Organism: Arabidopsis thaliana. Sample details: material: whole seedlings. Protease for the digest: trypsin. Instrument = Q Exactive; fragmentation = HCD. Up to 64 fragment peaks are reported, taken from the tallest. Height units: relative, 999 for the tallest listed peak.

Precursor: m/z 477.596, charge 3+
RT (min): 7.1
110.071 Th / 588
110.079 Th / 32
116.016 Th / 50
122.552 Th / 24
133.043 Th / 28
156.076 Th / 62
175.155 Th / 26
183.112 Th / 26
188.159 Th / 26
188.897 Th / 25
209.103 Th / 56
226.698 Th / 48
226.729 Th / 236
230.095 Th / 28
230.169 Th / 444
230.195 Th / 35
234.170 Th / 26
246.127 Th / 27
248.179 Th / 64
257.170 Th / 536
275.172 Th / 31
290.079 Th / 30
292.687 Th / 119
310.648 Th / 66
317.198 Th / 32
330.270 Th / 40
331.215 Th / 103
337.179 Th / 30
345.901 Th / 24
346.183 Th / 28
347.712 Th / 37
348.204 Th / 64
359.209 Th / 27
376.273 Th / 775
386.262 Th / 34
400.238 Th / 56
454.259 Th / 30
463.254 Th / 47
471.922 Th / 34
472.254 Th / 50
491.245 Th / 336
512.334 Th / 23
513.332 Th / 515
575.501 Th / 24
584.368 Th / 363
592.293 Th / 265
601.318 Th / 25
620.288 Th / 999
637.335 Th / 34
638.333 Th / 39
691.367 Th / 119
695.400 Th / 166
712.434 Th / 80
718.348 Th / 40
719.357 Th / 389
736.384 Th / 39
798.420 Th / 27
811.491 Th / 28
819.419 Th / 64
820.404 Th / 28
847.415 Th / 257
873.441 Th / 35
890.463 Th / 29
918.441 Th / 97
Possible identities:
1) [TMT6plex]-TC[Carbamidomethyl]EVQAHK[TMT6plex] 0.99
Modifications: a TMT 6/10/11-plex tag on the N-terminus, carbamidomethylation on C2 and a TMT 6/10/11-plex tag on K8; Calculated mass: 1429.7753 Da; Intensity explained: 81%; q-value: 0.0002; Observed mass: 1429.766 Da; Order not fixed by the main ion series: none
Peak labels: {"110.071": "immonium H", "133.043": "immonium C(cam)", "209.103": "int. AH", "230.169": "cleaved tag", "257.170": "y(2)++", "290.079": "int. C[Carbamidomethyl]E", "292.687": "y(3)++", "331.215": "b(1)", "348.204": "y(4)-NH3++", "376.273": "y(1)", "463.254": "a(2)", "471.922": "parent-NH3+++", "472.254": "parent-NH3+++ 13C", "491.245": "b(2)", "513.332": "y(2)", "584.368": "y(3)", "592.293": "a(3)", "620.288": "b(3)", "691.367": "a(4)", "695.400": "y(4)-NH3", "719.357": "b(4)", "811.491": "y(5)", "819.419": "a(5)", "847.415": "b(5)", "890.463": "a(6)", "918.441": "b(6)"}